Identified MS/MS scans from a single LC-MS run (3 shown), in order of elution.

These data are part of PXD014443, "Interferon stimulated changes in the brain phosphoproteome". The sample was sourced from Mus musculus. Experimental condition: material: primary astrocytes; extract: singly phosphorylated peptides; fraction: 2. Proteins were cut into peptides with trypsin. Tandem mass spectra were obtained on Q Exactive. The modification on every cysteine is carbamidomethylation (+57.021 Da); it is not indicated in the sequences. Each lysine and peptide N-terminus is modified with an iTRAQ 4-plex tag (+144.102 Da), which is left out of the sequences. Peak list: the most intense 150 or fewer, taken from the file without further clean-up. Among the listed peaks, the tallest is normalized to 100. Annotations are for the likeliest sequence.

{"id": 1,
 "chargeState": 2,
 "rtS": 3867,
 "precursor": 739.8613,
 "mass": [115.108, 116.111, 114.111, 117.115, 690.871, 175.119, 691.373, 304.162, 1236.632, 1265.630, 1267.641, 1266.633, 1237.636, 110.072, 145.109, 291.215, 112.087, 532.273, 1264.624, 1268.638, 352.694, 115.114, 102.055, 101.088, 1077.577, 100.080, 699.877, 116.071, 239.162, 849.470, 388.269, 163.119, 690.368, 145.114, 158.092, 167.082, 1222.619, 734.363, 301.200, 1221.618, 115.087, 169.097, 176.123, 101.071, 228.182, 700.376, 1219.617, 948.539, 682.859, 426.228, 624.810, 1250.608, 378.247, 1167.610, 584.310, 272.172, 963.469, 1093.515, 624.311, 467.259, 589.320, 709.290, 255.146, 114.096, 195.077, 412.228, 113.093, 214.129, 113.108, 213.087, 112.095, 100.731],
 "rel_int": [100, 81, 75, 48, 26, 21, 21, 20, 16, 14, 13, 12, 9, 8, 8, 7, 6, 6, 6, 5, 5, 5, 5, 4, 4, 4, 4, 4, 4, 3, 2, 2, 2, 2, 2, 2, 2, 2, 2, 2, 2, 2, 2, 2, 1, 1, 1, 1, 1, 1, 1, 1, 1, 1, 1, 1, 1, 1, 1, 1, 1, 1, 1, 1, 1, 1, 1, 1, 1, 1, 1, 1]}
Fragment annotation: imm. E at 102.055, imm. R-17 at 112.087, reporter at 114.111, reporter at 115.108, reporter at 115.114, reporter at 116.111, reporter at 117.115, intact tag at 145.109, y1-17 at 158.092, y1 at 175.119, y1+i at 176.123, y2 at 304.162, y6(2+) at 467.259, y4 at 532.273, y8(2+) at 584.310, precursor-98(2+) at 690.871, precursor-98(2+)+i at 691.373, b5-98 at 849.470, b6-98 at 948.539, b7-98 at 1077.577, y8 at 1167.610
Candidate sequences:
  S(ph)FSKEVEER	99%
Order not fixed by the main ion series: F2-S3, K4-E5, V6-E7

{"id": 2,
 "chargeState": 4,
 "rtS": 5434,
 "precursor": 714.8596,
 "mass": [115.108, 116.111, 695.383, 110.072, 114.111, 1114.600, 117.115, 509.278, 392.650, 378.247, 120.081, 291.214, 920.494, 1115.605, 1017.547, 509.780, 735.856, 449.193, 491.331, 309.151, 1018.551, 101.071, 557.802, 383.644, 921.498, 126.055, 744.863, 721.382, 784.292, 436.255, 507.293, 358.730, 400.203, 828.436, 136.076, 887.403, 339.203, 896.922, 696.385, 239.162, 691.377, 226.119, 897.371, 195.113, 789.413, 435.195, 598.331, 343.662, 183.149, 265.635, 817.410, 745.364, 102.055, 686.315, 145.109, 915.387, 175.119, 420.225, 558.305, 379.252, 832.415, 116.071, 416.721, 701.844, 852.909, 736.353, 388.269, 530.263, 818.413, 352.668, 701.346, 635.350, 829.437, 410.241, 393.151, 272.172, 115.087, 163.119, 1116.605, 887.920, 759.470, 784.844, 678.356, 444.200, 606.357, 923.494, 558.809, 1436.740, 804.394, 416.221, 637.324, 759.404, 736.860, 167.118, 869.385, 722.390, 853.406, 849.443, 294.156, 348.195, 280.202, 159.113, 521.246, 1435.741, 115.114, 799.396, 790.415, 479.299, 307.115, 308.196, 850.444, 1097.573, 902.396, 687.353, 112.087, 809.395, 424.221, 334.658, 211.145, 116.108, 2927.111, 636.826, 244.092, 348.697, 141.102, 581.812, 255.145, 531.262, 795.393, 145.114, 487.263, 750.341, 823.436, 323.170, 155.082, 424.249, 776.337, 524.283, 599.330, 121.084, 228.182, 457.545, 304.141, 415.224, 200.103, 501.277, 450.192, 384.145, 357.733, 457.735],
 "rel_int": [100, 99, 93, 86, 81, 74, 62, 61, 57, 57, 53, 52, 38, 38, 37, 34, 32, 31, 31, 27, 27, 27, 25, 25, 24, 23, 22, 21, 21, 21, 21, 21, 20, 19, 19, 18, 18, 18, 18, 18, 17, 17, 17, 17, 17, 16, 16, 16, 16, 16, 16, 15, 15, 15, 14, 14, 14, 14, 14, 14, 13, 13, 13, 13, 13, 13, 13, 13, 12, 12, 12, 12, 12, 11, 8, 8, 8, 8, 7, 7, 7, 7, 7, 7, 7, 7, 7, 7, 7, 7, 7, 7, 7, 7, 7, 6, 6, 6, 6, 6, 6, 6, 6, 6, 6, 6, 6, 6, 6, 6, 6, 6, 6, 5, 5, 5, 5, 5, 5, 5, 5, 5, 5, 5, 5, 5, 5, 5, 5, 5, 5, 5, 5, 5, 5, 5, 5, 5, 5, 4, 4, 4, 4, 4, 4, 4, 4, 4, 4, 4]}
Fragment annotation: imm. Q at 101.071, imm. H at 110.072, imm. R-17 at 112.087, reporter at 114.111, reporter at 115.108, reporter at 115.114, reporter at 116.108, reporter at 116.111, reporter at 117.115, intact tag at 145.109, internal PP-28 at 167.118, y1 at 175.119, internal LP-28 at 183.149, internal PP at 195.113, internal QA at 200.103, internal LP at 211.145, internal PQ at 226.119, y2-17 at 255.145, b3-98(2+) at 265.635, y2 at 272.172, internal LPP at 308.196, b4-98(2+) at 309.151, internal PPQ at 323.170, internal PIQ at 339.203, y6(2+) at 348.195, y6(2+)+i at 348.697, b5-98(2+) at 352.668, b5-18(2+) at 392.650, b5-18(2+)+i at 393.151, internal PIQA at 410.241, internal PPPQ at 420.225, internal QPPT at 424.221, internal PPIQ at 436.255, b6-18(2+) at 449.193, b7-98(2+) at 457.735, y4 at 501.277, internal PPIQA at 507.293, y9(2+) at 509.278, y9(2+)+i at 509.780, b3-98 at 530.263, b3-98+i at 531.262, y10(2+) at 557.802, y10(2+)+i at 558.305, y10(2+)+2i at 558.809, y5 at 598.331, y5+i at 599.330, y6-17 at 678.356, y6 at 695.383, y6+i at 696.385, b5-18 at 784.292, y22(3+) at 799.396, b6-98 at 817.410, b6-98+i at 818.413, y7 at 823.436, b6-18 at 897.371, b6 at 915.387, y8 at 920.494, y8+i at 921.498, y9 at 1017.547, y9+i at 1018.551, y10-17 at 1097.573, y10 at 1114.600, y10+i at 1115.605, y10+2i at 1116.605, y13 at 1435.741, y13+i at 1436.740
Candidate sequences:
  RCS(ph)SSLPPIQAPSHPPPQPPTQPR	95%
Order not fixed by the main ion series: R1-C2, S3-L6, P7-A11, P12-H14, T21-Q22

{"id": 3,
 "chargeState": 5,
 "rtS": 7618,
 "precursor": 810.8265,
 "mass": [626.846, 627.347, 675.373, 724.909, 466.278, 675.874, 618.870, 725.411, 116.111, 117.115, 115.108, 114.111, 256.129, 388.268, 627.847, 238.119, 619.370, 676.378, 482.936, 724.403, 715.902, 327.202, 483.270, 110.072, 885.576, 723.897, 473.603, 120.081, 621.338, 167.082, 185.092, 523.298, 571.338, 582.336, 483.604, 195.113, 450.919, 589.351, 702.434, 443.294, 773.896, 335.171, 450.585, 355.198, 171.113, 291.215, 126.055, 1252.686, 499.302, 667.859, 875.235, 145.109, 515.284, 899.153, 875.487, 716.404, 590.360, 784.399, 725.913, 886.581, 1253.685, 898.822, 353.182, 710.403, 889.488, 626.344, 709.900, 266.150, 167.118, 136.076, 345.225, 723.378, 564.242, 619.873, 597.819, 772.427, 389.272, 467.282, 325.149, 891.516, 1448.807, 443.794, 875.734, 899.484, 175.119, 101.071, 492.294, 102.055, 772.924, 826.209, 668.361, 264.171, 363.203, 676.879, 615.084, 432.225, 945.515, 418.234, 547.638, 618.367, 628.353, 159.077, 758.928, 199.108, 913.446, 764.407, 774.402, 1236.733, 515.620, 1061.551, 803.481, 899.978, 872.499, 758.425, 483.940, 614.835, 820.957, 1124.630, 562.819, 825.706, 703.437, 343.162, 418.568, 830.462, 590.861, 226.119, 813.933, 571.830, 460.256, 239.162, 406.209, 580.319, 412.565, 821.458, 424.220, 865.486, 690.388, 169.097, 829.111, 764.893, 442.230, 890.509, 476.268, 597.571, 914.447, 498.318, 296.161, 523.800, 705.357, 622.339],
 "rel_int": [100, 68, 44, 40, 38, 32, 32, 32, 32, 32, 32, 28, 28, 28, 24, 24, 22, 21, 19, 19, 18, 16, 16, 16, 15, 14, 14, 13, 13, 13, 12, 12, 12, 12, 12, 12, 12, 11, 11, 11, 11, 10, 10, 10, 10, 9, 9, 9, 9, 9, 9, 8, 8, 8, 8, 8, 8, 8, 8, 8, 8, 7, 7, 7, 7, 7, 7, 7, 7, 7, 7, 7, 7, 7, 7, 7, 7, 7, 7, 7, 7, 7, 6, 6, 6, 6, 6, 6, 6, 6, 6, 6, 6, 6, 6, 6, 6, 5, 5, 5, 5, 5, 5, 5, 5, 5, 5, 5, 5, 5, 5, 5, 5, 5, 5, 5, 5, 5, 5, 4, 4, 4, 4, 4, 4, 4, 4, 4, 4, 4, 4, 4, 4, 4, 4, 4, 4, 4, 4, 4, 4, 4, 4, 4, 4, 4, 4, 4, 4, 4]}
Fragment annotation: imm. Q at 101.071, imm. H at 110.072, reporter at 114.111, reporter at 115.108, reporter at 116.111, reporter at 117.115, intact tag at 145.109, internal PAS-18 at 238.119, internal PAS at 256.129, internal PPA at 266.150, y1 at 291.215, internal SASP at 343.162, internal PPAS at 353.182, internal PSAV at 355.198, internal PPPA at 363.203, y2 at 388.268, y2+i at 389.272, internal PPASA at 424.220, y5(2+) at 443.294, y5(2+)+i at 443.794, internal PPPPA at 460.256, b3 at 476.268, y3-18 at 498.318, y3-17 at 499.302, b9(2+) at 562.819, b4-18 at 571.338, b4 at 589.351, y9-98(2+) at 618.870, y9-98(2+)+i at 619.370, y9-98(2+)+2i at 619.873, b10(2+) at 626.846, b10(2+)+i at 627.347, b10(2+)+2i at 627.847, b10(2+)+3i at 628.353, y9(2+) at 667.859, y9(2+)+i at 668.361, b11(2+) at 675.373, b11(2+)+i at 675.874, b11(2+)+2i at 676.378, b11(2+)+3i at 676.879, b5 at 702.434, b5+i at 703.437, b12(2+) at 723.897, b12(2+)+i at 724.403, y11-18(2+) at 764.407, y11-17(2+) at 764.893, b13(2+) at 772.427, b13(2+)+i at 772.924, b6 at 803.481, y12-18(2+) at 813.933, b14(2+) at 820.957, b14(2+)+i at 821.458, b7-18 at 872.499, y5 at 885.576, y5+i at 886.581, b7 at 890.509, b9 at 1124.630, y9-98 at 1236.733, b10 at 1252.686, b10+i at 1253.685
Candidate sequences:
  LMSLLTSPHQPPPPPPASASPSAVPNGPQS(ph)PKQPK	85%
  other	15%
Order not fixed by the main ion series: L1-S3, P8-H9, P15-N26, G27-S30, P31-Q33